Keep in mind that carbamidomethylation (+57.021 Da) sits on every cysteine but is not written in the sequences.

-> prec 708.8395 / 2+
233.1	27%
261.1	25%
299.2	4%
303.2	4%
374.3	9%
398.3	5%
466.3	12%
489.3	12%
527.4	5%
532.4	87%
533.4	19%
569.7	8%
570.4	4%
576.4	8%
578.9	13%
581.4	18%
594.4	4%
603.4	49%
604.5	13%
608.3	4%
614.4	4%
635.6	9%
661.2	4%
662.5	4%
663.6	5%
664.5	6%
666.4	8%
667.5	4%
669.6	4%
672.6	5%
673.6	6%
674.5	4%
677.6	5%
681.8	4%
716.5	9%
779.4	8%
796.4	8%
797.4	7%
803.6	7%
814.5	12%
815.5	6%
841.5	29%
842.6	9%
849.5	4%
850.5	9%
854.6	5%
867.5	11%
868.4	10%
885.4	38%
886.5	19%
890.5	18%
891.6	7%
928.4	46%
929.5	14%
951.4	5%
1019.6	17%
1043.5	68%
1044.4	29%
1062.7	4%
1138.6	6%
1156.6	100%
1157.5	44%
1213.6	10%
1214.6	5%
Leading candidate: FLLDSMEDYVGK (99%)
PTMs: none
Chemical formula: C64H97N13O21S
Monoisotopic mass: 1415.6643 Da
Precursor error: +0.1 ppm
Matched intensity: 52%
Backbone bonds with an ion: 9 of 11
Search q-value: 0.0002
Order not fixed by the main ion series: M6-E7, G11-K12
What each peak is: 233.1 = a2; 261.1 = b2; 303.2 = y3; 374.3 = b3; 466.3 = y4; 489.3 = b4; 576.4 = b5; 578.9 = y10++; 581.4 = y5; 635.6 = y11++; 841.5 = y7; 842.6 = y7 isotope; 928.4 = y8; 929.5 = y8 isotope; 951.4 = b8; 1043.5 = y9; 1044.4 = y9 isotope; 1138.6 = y10-H2O; 1156.6 = y10; 1157.5 = y10 isotope; 1213.6 = b10; 1214.6 = b10 isotope

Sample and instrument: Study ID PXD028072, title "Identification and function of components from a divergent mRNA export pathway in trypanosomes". Organism: Trypanosoma cruzi Dm28c. Sample conditions: strain: Dm28c; genotype: wild type. Protease: trypsin. For these measurements the instrument was LTQ Orbitrap XL ETD. Fragment masses are of low resolution, good to about 0.5 m/z.